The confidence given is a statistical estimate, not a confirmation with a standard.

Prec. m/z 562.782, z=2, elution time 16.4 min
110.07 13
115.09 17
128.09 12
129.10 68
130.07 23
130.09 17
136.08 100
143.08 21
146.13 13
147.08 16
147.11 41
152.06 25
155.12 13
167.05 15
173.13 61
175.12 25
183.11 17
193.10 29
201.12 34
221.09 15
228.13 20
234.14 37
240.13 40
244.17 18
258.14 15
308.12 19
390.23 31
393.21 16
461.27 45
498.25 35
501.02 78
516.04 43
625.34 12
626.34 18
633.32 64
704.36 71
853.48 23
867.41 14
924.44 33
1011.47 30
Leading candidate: LSGYAGDAGVSK - 0.99
PTMs: none
Theoretical neutral mass: 1123.5510 Da
Cleavages seen: 9 of 11
Residues the ladder does not order: G6-D7, G9-V10
Matched peaks: y1-H2O at 129.10, y1-NH3 at 130.09, immonium Y at 136.08, y1 at 147.11, a2 at 173.13, b2-H2O at 183.11, GY-CO internal at 193.10, b2 at 201.12, GY internal at 221.09, AGV internal at 228.13, y2 at 234.14, b3-H2O at 240.13, b3 at 258.14, SGY internal at 308.12, y4 at 390.23, y5 at 461.27, y7 at 633.32, y8 at 704.36, y9 at 867.41, y10 at 924.44, y11 at 1011.47

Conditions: Enzyme used for proteolysis: trypsin. Instrument used: Q Exactive. Fragmentation used: HCD.